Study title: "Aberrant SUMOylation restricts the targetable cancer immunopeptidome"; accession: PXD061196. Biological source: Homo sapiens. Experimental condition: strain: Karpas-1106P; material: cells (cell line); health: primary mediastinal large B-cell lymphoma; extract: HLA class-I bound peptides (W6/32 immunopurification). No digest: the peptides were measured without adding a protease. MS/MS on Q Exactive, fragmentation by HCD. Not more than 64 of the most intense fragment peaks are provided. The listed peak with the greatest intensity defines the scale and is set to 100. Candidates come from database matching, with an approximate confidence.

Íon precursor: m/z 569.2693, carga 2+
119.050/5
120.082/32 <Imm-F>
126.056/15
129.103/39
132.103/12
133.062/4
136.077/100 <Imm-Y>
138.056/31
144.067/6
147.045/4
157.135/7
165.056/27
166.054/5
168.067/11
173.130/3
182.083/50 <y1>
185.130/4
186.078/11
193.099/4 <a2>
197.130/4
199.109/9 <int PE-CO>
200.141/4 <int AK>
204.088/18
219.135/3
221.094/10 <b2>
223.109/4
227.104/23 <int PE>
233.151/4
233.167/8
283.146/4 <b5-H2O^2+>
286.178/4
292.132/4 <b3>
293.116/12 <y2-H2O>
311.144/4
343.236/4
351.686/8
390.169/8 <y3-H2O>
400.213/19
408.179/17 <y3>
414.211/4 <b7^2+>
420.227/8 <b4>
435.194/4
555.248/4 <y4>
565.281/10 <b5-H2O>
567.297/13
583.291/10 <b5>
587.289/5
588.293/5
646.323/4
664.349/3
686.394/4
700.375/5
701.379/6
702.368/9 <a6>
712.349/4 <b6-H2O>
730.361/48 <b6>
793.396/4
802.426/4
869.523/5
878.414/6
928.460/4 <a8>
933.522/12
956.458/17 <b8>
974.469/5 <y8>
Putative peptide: YGAKYFPEY
Assignment confidence: 99%
Error: +5.4 ppm; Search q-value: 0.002; From protein: Omega-amidase NIT2 (NIT2, Q9NQR4); Protein positions: 49-57; Measured neutral mass: 1136.524 Da; Residues the ladder does not order: none